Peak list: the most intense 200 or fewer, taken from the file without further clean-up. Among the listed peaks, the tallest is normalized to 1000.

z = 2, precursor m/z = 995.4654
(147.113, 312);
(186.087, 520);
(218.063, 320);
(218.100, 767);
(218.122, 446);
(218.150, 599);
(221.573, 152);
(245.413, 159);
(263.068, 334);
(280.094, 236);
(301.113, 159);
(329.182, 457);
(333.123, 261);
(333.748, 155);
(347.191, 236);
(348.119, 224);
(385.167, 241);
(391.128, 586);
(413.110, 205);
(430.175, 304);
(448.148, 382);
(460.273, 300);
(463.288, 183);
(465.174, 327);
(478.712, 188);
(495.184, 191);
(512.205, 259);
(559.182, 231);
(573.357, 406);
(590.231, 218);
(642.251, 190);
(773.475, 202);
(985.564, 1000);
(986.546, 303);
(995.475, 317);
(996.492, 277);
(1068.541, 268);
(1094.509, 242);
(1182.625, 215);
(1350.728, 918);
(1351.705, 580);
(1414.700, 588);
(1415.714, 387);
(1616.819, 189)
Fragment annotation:
y1: 147.113
y2: 218.150
y3: 347.191
y4: 460.273
y5: 573.357
y7: 773.475
y9: 985.564
y13: 1414.700
b2: 186.087
b3: 333.123
b4: 448.148
y3-H2O: 329.182
y13-CH4SO: 1350.728
b5-CH4SO: 512.205
b5-NH3: 559.182
int QM(ox)D: 391.128
int PANM(ox): 430.175
int PANM(ox)PD: 642.251
y13 isotope: 1415.714
Peptide: GQM(ox)DQPANM(ox)PDSILLEAK, very strong, 99%
Chemical formula: C82H136N22O31S2
Monoisotopic mass: 1988.9183 Da
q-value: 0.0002
From protein: Pogo transposable element with ZNF domain (POGZ, Q7Z3K3)
Taxon: Homo sapiens

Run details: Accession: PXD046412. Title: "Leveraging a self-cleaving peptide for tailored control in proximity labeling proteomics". Derived from Homo sapiens. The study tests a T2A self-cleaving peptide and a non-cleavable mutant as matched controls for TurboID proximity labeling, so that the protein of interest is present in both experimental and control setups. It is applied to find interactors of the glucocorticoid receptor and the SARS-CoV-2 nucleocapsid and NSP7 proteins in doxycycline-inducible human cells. Experimental condition: material: cells; extract: streptavidin pull-down of biotinylated proteins. enzyme=trypsin. Spectrometer: Q Exactive HF. Peaks come from MaxQuant's processed lists, in which most multiply charged fragments are given as 1+.